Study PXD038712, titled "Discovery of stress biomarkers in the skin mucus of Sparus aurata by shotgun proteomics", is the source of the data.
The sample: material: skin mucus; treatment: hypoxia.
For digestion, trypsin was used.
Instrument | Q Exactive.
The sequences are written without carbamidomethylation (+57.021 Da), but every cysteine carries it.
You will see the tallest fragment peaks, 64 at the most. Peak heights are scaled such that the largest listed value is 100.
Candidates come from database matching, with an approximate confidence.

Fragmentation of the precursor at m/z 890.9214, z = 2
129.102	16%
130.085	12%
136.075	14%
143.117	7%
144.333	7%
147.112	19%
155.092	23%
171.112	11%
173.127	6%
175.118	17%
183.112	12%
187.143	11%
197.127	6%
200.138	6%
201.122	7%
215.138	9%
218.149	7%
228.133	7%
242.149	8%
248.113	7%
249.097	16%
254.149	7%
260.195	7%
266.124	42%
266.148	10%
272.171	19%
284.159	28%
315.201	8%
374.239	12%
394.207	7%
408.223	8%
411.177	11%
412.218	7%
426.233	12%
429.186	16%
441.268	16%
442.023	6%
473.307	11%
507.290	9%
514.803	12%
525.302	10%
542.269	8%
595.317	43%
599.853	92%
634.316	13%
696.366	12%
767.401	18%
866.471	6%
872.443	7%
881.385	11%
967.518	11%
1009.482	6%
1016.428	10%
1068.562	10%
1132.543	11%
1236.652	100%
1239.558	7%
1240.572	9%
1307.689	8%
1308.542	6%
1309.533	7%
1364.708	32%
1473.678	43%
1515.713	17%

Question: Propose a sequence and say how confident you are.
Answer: HQYITEDEYEVNLK
Probability: 99%

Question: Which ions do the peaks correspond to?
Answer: 129.102 y1-H2O, 130.085 y1-NH3, 136.075 imm. Y, 147.112 y1, 248.113 b2-H2O, 249.097 b2-NH3, 260.195 y2, 266.124 b2, 374.239 y3, 411.177 b3-H2O, 429.186 b3, 473.307 y4, 542.269 b4, 1009.482 y8, 1016.428 b8, 1239.558 y10, 1308.542 b10, 1515.713 y12

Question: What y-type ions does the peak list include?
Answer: y1, y2, y3, y4, y8, y10 and y12.